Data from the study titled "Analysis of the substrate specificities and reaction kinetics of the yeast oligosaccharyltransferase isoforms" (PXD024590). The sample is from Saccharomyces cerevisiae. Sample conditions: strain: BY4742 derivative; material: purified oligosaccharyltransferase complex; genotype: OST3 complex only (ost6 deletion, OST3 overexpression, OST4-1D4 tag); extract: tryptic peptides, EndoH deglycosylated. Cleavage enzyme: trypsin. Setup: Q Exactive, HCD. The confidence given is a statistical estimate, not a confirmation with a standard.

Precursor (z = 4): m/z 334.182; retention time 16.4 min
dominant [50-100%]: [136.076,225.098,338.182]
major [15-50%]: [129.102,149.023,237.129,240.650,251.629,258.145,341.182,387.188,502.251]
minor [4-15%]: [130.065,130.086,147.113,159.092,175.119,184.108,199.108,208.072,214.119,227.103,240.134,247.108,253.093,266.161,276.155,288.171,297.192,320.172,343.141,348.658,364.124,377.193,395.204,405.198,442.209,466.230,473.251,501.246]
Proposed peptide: HKEILQDHWK 0.90
Elemental formula: C61H92N18O16
Monoisotopic mass: 1332.6939 Da
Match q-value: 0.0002
From protein: Golgi SNAP receptor complex member 1 (GOS1, P38736)
Protein's organism: Saccharomyces cerevisiae
Measured neutral mass: 1332.699 Da
Peak labels:
- 129.102: y(1)-H2O
- 130.086: y(1)-NH3
- 147.113: y(1)
- 159.092: imm(W)
- 266.161: b(2)
- 348.658: y(5)-NH3++
- 377.193: b(3)-H2O
- 395.204: b(3)
- 405.198: y(6)-NH3++